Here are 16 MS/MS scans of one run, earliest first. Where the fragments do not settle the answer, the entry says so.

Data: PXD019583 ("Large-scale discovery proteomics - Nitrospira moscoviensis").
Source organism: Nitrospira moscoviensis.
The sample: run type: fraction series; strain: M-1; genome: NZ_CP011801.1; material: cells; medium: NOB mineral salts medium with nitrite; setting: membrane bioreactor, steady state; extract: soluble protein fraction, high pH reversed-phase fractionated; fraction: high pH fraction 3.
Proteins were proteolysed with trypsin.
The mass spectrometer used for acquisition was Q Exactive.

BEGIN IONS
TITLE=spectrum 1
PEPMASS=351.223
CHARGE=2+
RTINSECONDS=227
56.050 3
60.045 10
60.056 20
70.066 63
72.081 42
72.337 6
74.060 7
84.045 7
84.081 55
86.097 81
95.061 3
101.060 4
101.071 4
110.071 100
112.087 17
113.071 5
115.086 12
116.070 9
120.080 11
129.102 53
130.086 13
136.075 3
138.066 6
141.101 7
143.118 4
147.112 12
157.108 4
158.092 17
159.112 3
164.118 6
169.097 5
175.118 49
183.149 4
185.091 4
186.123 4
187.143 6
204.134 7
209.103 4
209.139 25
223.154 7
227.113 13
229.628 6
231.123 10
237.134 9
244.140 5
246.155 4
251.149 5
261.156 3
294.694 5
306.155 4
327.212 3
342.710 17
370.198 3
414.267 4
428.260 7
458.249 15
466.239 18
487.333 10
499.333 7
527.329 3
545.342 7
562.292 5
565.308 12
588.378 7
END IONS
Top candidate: not identified

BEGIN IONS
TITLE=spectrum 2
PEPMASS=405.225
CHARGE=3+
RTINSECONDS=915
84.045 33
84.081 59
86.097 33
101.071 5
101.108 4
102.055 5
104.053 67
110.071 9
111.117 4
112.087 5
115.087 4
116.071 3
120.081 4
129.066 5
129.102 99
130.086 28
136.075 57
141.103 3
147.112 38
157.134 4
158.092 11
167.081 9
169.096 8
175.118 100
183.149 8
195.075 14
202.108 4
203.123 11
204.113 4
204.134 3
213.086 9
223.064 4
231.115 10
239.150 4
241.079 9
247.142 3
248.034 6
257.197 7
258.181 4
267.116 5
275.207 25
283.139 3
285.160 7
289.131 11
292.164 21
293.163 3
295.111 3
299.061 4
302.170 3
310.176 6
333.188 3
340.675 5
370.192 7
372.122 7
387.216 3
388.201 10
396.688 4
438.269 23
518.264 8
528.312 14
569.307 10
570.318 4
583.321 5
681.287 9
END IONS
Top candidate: VRPETLGQASR - outside chance, 25% / another sequence or form - favoured, 75%
Explained peaks: 84.045 imm(E-H2O) | 86.097 imm(L/I) | 101.071 imm(Q) | 102.055 imm(E) | 112.087 imm(R-NH3) | 120.081 b2-NH3 2+ | 158.092 y1-NH3 | 175.118 y1 | 239.150 b2-NH3 | 292.164 b5 2+ | 333.188 y3 | 518.264 y5 | 583.321 b5

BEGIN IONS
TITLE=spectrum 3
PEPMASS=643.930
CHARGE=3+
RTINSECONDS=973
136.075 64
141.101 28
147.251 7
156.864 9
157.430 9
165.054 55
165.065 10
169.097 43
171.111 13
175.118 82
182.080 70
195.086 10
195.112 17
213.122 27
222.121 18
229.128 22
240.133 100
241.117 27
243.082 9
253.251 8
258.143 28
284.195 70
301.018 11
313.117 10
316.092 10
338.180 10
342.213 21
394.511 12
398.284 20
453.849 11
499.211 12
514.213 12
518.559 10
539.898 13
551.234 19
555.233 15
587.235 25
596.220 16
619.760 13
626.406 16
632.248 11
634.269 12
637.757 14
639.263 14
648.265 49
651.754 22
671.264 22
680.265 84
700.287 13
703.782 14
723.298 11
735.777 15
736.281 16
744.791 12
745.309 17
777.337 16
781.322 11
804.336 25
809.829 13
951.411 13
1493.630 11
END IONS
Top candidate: none found

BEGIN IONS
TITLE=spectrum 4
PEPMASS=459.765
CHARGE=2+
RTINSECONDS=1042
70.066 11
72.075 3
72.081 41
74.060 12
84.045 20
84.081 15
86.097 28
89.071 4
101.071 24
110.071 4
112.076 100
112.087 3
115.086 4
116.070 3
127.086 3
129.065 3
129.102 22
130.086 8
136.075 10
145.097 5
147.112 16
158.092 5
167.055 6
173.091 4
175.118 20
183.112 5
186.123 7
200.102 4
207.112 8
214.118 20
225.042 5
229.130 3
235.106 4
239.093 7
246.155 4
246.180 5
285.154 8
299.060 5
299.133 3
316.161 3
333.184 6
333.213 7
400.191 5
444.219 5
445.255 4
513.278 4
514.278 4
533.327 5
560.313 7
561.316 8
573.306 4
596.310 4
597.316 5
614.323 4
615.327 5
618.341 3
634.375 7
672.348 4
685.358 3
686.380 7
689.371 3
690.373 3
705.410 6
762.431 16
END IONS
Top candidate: unidentified
Some peaks fit a peptide that may have been co-isolated: NRELTAQVQSAR, 3+, precursor 458.25. Ions: 175.118 y1 | 246.155 y2 | 400.191 b3 | 513.278 b4 | 560.313 y5 | 614.323 b5 | 685.358 b6

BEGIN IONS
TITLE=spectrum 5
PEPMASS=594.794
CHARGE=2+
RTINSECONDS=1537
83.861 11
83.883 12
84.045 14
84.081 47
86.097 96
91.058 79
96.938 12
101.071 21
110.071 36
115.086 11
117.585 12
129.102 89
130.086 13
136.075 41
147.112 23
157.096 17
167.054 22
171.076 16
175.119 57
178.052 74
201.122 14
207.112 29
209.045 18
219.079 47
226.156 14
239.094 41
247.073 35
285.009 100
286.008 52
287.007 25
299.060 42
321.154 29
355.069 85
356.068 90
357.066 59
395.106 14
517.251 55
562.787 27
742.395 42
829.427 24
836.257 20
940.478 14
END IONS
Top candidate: DMISPKPMNR - probable, 90%
Matched intensity: 25%
Explained peaks: 84.081 imm(K-NH3) | 86.097 imm(L/I) | 175.119 y1 | 219.079 a2 | 247.073 b2 | 517.251 y4 | 742.395 y6 | 829.427 y7

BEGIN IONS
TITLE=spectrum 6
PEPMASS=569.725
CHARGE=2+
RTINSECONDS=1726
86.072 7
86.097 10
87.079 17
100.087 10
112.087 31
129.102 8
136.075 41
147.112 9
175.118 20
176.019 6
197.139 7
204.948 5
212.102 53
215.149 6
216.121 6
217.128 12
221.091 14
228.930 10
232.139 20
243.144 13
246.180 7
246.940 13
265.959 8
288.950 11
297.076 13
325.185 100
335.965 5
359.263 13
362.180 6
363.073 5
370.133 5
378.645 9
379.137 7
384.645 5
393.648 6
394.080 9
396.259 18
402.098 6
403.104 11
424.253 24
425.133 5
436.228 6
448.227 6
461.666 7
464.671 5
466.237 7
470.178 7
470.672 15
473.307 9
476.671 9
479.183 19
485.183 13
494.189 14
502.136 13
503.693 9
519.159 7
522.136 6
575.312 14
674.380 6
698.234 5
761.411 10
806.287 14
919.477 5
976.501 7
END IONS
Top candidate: unidentified

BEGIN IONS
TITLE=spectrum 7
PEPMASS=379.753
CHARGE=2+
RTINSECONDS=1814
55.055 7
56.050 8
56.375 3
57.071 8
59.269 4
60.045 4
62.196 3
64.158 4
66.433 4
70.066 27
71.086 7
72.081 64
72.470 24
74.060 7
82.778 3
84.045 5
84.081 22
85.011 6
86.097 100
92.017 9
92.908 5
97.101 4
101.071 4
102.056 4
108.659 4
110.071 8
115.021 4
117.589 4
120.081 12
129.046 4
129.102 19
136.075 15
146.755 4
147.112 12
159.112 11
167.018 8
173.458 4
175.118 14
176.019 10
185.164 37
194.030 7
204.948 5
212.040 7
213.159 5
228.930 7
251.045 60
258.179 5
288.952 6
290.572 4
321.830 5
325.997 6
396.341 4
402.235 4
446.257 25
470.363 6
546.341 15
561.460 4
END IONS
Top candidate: not identified

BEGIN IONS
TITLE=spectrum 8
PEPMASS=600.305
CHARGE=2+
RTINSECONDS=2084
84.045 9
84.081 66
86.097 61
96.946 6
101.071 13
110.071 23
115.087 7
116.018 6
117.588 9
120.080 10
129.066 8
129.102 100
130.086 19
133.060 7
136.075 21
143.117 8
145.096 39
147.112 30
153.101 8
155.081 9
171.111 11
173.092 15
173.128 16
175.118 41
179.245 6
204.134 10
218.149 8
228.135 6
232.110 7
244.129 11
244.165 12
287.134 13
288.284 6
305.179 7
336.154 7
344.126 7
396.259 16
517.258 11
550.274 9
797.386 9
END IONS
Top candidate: unknown

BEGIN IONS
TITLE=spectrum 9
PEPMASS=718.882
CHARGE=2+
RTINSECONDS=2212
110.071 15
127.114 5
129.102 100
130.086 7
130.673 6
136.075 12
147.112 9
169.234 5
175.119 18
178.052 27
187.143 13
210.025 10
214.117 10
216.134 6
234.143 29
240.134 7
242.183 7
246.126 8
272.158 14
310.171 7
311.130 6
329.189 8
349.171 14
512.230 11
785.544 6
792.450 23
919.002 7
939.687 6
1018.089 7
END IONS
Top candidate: not identified

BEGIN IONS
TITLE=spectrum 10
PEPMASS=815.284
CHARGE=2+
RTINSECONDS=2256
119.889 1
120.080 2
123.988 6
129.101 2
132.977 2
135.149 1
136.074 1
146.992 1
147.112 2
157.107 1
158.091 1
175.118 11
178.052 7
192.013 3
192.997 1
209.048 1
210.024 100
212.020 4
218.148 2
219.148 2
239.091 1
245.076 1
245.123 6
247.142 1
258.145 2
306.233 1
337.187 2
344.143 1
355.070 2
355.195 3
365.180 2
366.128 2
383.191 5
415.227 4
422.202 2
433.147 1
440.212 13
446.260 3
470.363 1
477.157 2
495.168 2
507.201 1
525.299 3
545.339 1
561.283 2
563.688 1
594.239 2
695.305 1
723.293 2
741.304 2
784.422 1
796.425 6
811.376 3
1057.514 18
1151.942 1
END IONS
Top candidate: unassigned

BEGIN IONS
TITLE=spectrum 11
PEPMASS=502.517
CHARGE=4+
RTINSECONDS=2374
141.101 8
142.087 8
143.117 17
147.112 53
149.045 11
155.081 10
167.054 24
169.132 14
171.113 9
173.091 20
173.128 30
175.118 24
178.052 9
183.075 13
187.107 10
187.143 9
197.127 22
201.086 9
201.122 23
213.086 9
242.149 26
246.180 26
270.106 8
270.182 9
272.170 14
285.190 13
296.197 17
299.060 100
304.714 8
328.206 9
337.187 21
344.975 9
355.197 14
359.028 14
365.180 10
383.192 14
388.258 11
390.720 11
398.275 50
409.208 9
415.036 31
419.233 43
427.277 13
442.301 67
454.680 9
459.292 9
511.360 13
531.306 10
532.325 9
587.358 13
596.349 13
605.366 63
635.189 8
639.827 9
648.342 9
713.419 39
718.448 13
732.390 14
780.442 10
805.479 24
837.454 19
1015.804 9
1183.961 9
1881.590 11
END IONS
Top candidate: none found

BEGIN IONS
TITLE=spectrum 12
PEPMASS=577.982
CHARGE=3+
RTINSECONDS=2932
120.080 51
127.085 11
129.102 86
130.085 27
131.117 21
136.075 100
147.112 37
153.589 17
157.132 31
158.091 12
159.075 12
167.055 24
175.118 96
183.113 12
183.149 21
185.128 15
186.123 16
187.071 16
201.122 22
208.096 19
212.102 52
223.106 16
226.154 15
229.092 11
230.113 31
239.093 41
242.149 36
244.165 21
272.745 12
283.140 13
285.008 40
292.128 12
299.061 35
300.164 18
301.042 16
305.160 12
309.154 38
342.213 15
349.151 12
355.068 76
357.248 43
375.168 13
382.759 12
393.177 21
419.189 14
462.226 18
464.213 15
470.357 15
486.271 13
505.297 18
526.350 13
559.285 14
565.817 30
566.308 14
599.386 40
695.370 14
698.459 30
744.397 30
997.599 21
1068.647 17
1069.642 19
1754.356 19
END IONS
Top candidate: not identified

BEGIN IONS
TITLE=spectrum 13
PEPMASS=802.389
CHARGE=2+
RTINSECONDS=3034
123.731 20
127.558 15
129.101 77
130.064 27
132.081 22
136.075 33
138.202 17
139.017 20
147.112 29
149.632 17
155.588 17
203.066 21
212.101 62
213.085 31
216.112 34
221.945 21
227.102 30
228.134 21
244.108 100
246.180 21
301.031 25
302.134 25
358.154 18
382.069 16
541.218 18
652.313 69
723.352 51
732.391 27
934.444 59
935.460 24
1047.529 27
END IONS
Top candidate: LNPNEEAIAPNYMK - probable, 90%
Matched intensity: 37%
Explained peaks: 129.101 y1-H2O | 136.075 imm(Y) | 147.112 y1 | 228.134 b2 | 652.313 y5 | 723.352 y6 | 934.444 b9-H2O | 935.460 b9-NH3

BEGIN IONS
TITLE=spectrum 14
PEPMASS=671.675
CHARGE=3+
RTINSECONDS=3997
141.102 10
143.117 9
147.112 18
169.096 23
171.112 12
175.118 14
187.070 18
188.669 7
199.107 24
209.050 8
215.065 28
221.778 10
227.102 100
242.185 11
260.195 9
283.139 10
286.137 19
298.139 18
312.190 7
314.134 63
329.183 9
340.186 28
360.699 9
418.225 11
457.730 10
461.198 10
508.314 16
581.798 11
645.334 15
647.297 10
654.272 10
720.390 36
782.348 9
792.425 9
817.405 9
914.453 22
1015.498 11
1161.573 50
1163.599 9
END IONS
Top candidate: no reliable match

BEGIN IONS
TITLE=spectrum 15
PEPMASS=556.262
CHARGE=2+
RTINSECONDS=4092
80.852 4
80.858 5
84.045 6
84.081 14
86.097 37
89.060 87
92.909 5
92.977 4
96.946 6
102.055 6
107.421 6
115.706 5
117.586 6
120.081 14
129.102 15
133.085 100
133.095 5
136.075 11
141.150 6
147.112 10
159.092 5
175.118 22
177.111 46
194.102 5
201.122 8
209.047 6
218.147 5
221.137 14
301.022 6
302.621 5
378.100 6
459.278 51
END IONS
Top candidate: unknown

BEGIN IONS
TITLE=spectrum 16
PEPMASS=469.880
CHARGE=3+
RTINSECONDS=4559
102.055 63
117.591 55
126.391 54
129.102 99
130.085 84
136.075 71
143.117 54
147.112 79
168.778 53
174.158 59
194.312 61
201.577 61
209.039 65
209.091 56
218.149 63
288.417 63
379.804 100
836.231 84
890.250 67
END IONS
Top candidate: no reliable match